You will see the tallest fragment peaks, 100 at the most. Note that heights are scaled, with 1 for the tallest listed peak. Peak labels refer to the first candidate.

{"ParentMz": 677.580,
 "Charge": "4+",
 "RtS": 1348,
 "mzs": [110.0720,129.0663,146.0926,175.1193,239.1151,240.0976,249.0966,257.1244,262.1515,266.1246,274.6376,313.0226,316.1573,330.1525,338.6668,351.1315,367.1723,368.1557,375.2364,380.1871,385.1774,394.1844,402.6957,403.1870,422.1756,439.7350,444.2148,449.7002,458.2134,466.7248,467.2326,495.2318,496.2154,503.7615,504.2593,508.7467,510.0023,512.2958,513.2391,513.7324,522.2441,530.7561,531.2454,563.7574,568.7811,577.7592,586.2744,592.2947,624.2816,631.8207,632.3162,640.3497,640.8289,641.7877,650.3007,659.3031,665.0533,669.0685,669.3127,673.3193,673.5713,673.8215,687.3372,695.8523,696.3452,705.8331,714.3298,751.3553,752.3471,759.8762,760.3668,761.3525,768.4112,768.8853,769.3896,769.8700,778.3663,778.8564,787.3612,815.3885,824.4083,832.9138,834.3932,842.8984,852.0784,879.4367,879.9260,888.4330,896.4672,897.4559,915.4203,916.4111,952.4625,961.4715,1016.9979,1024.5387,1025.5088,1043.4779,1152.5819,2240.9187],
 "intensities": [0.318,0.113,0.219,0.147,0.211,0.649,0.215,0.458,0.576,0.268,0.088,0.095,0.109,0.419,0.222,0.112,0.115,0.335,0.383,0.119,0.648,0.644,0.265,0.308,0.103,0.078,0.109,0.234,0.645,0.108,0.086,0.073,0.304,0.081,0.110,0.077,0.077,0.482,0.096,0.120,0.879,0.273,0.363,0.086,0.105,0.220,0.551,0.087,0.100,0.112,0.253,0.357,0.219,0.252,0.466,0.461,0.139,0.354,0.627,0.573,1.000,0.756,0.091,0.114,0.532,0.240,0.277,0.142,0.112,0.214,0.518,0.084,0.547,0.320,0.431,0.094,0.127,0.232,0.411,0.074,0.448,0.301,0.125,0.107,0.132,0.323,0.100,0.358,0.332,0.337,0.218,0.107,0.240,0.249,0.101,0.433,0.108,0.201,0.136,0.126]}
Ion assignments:
y1 +R	175.12
y2 +S	262.15
y3 +L	375.24
y4 +H	512.30
y5 +Q	640.35
y6 +Q	768.41
y7 +Q	896.47
y8 +Q	1024.54
y9 +Q	1152.58
y10^2+ +Q	640.83
y12^2+ +QQ	768.89
y13^2+ +Q	832.91
b2 +HQ	266.12
b3 +H	403.19
b4 +Q	531.25
b5 +Q	659.30
b5^2+	330.15
b6 +Q	787.36
b6^2+	394.18
b7 +Q	915.42
b7^2+	458.21
b8 +Q	1043.48
b8^2+	522.24
b9^2+ +Q	586.27
b10^2+ +Q	650.30
b11^2+ +Q	714.33
b12^2+ +Q	778.37
y7-17	879.44
y7-18^2+	439.74
y8-18^2+	503.76
y8-17^2+	504.26
y10-18^2+	631.82
y10-17^2+	632.32
y11-18^2+	695.85
y11-17^2+	696.35
y12-18^2+	759.88
y12-17^2+	760.37
y13-17^2+	824.41
y14-17^2+	888.43
y15-17^2+	952.46
b2-17	249.10
b3-18	385.18
b4-18	513.24
b4-18^2+	257.12
b7-17^2+	449.70
b8-17^2+	513.73
b9-17^2+	577.76
b10-17^2+	641.79
precursor-17^4+	673.32
imm. H	110.07
precursor-17^4+ iso1	673.57
precursor-17^4+ iso2	673.82
y12^2+ iso1	769.39
Top hit: HQHQQQQQQQQQQQQQQHLSR
How sure: 99%
Also possible: none in contention
Modifications: none | Elemental formula: C108H171N45O38 | Intensity explained: 71% | Protein match: Ataxin-1 (ATXN1, P54253) | Observed mass: 2706.291 Da

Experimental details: The sample is from Homo sapiens. The technique used to fragment the peptides was HCD.